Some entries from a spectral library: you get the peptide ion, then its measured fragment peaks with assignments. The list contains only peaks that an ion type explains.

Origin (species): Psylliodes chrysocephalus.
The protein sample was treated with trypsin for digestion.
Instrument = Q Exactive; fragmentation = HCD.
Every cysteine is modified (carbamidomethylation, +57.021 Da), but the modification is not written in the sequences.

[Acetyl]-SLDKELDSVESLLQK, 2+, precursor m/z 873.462
129.10	100	y1-H2O
147.11	31	y1
201.12	44	int(SL)
225.12	32	b2-H2O
229.12	24	int(LD)
242.15	20	int(LQ)
243.13	22	b2
244.13	39	int(DK)
257.16	31	y2-H2O
258.14	55	y2-NH3
275.17	49	y2
314.21	39	int(SLL)
388.26	49	y3
486.25	22	b4
588.38	34	y5
597.29	29	b5-H2O
615.30	71	b5
694.89	38	y12++
717.42	31	y6
728.38	32	b6
752.40	25	y13++
843.41	37	b7
864.46	32	parent-H2O++
903.52	49	y8
1018.54	67	y9
1131.63	66	y10
1260.67	69	y11
Probability: 99%